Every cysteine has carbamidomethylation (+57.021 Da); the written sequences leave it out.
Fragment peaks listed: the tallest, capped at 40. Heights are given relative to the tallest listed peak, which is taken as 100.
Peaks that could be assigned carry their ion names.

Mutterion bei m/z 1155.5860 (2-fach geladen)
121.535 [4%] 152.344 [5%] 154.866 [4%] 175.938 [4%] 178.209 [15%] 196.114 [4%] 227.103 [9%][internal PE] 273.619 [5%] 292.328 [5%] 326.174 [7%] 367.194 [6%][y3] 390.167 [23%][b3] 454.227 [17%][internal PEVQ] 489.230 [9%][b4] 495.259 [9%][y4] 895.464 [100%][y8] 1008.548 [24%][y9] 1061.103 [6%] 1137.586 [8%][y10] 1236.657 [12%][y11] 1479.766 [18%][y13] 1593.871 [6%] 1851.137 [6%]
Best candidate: YPEVQTLNEVELPGFVQGYK - fairly confident
Mods: none; Elemental formula: C107H160N24O33; Error: -0.2 ppm; Explained intensity: 77%; Backbone bonds with an ion: 9 of 19; Protein match: Alanine--tRNA ligase (LOC113504918, A0A7E5WRG9); Neutral mass: 2309.157 Da

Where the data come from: The study covers Spodoptera frugiperda and Trichoplusia ni. Recorded for this sample: strain: High Five; material: cells; extract: tryptic peptides, high pH reversed-phase prefractionated; method: MaxQuant Andromeda peak list, HCD FTMS. Proteins were digested with trypsin. Charge deconvolution was applied to those fragments whose charge was readable.